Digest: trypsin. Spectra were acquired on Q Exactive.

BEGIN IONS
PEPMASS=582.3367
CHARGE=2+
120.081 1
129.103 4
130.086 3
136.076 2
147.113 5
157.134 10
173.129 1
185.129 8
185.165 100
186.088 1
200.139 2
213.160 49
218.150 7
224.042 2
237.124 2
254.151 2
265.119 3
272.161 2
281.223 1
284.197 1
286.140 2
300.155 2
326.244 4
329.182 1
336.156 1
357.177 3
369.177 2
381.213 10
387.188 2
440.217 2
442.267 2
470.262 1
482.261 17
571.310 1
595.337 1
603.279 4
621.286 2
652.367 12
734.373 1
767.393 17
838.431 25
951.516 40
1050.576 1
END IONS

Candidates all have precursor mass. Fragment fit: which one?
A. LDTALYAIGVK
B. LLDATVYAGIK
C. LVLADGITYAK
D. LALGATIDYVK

Selected: C, LVLADGITYAK.

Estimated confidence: near certain
Peak annotations:
147.11: y(1)
218.15: y(2)
381.21: y(3)
482.26: y(4)
652.37: y(6)
767.39: y(7)
838.43: y(8)
951.52: y(9)
1050.58: y(10)
213.16: b(2)
326.24: b(3)
129.10: y(1)-H2O
130.09: y(1)-NH3
200.14: y(2)-H2O
185.17: a(2)
157.13: internal-LA-CO
185.13: internal-LA
237.12: internal-TY-CO
254.15: internal-GIT-H2O
265.12: internal-TY
272.16: internal-GIT
284.20: internal-VLA
286.14: internal-DGI
300.16: internal-LAD
336.16: internal-TYA
357.18: internal-LADG
387.19: internal-DGIT
136.08: imm. Y